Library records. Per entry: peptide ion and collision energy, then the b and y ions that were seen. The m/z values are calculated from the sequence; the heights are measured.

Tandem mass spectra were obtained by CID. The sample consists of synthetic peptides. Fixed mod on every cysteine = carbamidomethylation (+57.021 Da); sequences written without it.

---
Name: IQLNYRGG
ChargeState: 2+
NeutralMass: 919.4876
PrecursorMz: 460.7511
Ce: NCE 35
mass: [242.150, 289.162, 355.234, 394.724, 404.209, 423.235, 452.225, 566.268, 679.352, 807.411]
ab: [45, 2, 11, 9, 10, 2, 24, 22, 100, 4]
ion: ["b2", "y3", "b3", "b6 2+", "y7 2+", "b7 2+", "y4", "y5", "y6", "y7"]

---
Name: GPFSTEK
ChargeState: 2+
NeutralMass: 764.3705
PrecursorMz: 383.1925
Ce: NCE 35
mass: [147.113, 155.081, 276.155, 302.150, 306.155, 354.682, 377.203, 389.182, 464.235, 490.230, 611.304, 619.272]
ab: [4, 28, 3, 20, 15, 42, 10, 2, 59, 1, 100, 4]
ion: ["y1", "b2", "y2", "b3", "y5 2+", "y6 2+", "y3", "b4", "y4", "b5", "y5", "b6"]

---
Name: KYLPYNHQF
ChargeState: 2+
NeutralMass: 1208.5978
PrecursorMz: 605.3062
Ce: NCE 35
mass: [292.166, 294.145, 390.208, 403.185, 405.250, 431.204, 459.727, 522.767, 541.259, 545.247, 665.366, 708.310, 779.409, 805.363, 916.468, 918.447, 1044.526, 1081.510]
ab: [4, 8, 2, 4, 38, 5, 6, 81, 8, 8, 5, 4, 7, 100, 21, 30, 1, 17]
ion: ["b2", "y2", "b6 2+", "y6 2+", "b3", "y3", "y7 2+", "b8 2+", "y8 2+", "y4", "b5", "y5", "b6", "y6", "b7", "y7", "b8", "y8"]

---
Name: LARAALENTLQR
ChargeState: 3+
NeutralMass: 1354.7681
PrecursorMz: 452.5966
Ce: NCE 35
mass: [175.119, 185.128, 208.634, 242.156, 259.158, 298.698, 303.178, 316.180, 341.230, 363.219, 380.701, 412.267, 416.262, 420.240, 437.243, 470.764, 472.762, 483.304, 508.280, 517.309, 527.306, 586.331, 591.336, 596.388, 621.849, 631.352, 725.430, 760.395, 839.473, 940.521]
ab: [21, 9, 6, 6, 6, 32, 62, 21, 12, 100, 44, 9, 91, 35, 18, 91, 12, 32, 9, 35, 32, 24, 29, 65, 12, 44, 56, 6, 15, 3]
ion: ["y1", "b2", "y3 2+", "b5 2+", "y4 2+", "b6 2+", "y2", "y5 2+", "b3", "b7 2+", "y6 2+", "b4", "y3", "b8 2+", "y7 2+", "b9 2+", "y8 2+", "b5", "y9 2+", "y4", "b10 2+", "y10 2+", "b11 2+", "b6", "y11 2+", "y5", "b7", "y6", "b8", "b9"]

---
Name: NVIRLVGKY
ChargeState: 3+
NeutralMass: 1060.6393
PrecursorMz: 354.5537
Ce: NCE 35
mass: [214.119, 348.232, 367.198, 368.229, 424.771, 474.305]
ab: [12, 1, 5, 4, 100, 4]
ion: ["b2", "b6 2+", "y3", "y6 2+", "y7 2+", "y8 2+"]

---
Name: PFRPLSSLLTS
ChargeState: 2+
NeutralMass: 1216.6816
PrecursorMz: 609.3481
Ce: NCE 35
mass: [207.098, 245.128, 320.182, 393.219, 401.230, 433.266, 449.761, 498.282, 506.303, 520.298, 556.827, 560.822, 698.398, 785.430, 817.467, 898.515, 973.568, 1011.599]
ab: [7, 1, 1, 2, 11, 1, 19, 4, 60, 3, 100, 2, 5, 4, 7, 23, 3, 39]
ion: ["y2", "b2", "y3", "b7 2+", "b3", "y4", "b8 2+", "b4", "b9 2+", "y5", "b10 2+", "y10 2+", "b6", "b7", "y8", "b8", "y9", "b9"]